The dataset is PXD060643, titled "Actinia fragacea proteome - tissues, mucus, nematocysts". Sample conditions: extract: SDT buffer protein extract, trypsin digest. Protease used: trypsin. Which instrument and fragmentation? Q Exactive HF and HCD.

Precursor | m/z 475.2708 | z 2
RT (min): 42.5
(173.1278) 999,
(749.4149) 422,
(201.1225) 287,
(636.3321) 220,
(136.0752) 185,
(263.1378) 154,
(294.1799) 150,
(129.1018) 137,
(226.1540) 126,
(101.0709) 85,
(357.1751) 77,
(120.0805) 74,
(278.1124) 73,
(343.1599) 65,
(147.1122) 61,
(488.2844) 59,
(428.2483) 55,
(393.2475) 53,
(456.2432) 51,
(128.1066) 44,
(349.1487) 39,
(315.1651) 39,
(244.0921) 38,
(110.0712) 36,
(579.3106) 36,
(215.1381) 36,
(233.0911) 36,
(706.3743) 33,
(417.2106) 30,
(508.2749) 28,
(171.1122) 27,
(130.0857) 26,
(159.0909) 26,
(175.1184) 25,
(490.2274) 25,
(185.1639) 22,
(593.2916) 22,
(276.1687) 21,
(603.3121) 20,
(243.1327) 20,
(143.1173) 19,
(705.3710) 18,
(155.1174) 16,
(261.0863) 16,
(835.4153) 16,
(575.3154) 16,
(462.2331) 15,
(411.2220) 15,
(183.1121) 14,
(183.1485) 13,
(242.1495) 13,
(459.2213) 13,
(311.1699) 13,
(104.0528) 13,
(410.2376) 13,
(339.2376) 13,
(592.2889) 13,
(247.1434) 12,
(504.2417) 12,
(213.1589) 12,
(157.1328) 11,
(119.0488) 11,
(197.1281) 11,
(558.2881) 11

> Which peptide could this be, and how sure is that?
TVLGADVFK
Match probability: 0.99
Other candidates: none in contention

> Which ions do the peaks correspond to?
120.08 [imm. F] | 129.10 [y1-H2O+] | 130.09 [y1-NH3+] | 143.12 [internal LG-CO] | 147.11 [y1+] | 171.11 [internal LG] | 173.13 [a2+] | 183.11 [b2-H2O+] | 185.16 [internal VL-CO] | 201.12 [b2+] | 213.16 [internal VL] | 242.15 [internal LGA] | 244.09 [internal GAD] | 247.14 [internal VF] | 276.17 [y2-H2O+] | 294.18 [y2+] | 343.16 [internal GADV] | 357.18 [internal LGAD] | 393.25 [y3+] | 508.27 [y4+] | 579.31 [y5+] | 636.33 [y6+] | 749.41 [y7+]

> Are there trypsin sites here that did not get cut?
Missed sites: 0.